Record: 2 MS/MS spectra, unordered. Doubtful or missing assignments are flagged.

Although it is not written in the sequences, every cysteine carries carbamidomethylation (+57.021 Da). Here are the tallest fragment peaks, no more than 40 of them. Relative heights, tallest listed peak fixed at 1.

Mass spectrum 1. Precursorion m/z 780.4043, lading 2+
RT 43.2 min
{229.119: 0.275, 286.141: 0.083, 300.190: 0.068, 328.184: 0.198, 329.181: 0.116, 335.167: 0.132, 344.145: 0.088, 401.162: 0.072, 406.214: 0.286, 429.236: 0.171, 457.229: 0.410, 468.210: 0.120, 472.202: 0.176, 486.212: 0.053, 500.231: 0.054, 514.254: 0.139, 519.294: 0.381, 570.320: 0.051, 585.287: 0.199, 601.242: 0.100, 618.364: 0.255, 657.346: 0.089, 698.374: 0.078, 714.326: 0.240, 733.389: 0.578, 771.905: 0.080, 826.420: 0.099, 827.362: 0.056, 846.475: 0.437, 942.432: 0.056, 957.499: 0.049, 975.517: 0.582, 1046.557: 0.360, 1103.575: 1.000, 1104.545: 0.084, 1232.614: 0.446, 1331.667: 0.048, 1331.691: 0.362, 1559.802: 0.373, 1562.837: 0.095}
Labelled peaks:
* 229.12 = b2
* 286.14 = int(VEG)
* 300.19 = a3
* 328.18 = b3
* 344.15 = int(DVE)
* 406.21 = y4
* 429.24 = a4
* 457.23 = b4
* 514.25 = b5
* 519.29 = y5
* 585.29 = b6
* 618.36 = y6
* 657.35 = y13-H2O++
* 714.33 = b7
* 733.39 = y7
* 846.48 = y8
* 942.43 = b9
* 957.50 = y9-H2O
* 975.52 = y9
* 1046.56 = y10
* 1103.58 = y11
* 1232.61 = y12
* 1331.69 = y13
* 1559.80 = prec
ID: IDVEGAELDVLAGMK
P(correct): 99%
Also possible: none in contention
Error: +1.8 ppm; From protein: Methyltransferase (CCNA_01056, A0A0H3C6D5); Order not shown by the fragments: I1-D2, A12-K15

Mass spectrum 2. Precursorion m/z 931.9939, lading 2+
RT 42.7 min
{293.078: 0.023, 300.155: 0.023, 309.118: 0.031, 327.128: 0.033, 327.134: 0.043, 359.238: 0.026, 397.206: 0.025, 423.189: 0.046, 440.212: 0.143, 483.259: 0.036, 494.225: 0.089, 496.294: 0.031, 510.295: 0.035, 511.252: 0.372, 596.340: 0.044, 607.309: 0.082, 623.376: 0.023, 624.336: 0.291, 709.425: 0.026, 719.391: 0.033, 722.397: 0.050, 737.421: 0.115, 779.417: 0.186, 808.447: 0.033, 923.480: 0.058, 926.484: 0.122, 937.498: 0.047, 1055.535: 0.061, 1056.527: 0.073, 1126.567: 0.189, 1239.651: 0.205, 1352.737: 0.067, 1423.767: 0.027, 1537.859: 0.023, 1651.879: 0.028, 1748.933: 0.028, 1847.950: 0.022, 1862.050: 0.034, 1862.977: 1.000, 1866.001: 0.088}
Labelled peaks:
* 300.16 = int(DLA)
* 309.12 = b3-H2O
* 327.13 = b3
* 359.24 = y3
* 397.21 = int(PDLA)
* 423.19 = b4-NH3
* 440.21 = b4
* 483.26 = a5
* 494.23 = b5-NH3
* 496.29 = y4
* 510.30 = int(PDLAI)
* 511.25 = b5
* 596.34 = a6
* 607.31 = b6-NH3
* 623.38 = int(PDLAII)
* 624.34 = b6
* 709.43 = a7
* 722.40 = y6
* 737.42 = b7
* 779.42 = y7
* 808.45 = b8
* 923.48 = prec-NH3++
* 926.48 = y8
* 937.50 = b9
* 1055.54 = y9
* 1126.57 = y10
* 1239.65 = y11
* 1352.74 = y12
* 1423.77 = y13
* 1651.88 = y15
* 1748.93 = y16
* 1862.98 = prec
ID: NPDLAIIAEFGPEHLAR
P(correct): 70%
Also possible: NPDLAILAEFGPEHLAR, 30%
Leucine and isoleucine cannot be told apart here.

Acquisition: Biological source: Caulobacter vibrioides NA1000. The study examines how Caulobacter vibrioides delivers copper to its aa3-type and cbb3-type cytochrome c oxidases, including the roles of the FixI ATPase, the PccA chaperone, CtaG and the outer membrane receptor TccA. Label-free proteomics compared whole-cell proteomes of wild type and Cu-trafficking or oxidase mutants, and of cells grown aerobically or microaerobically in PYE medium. Digestion of the proteins employed trypsin. Mass spectrometer used: timsTOF Pro.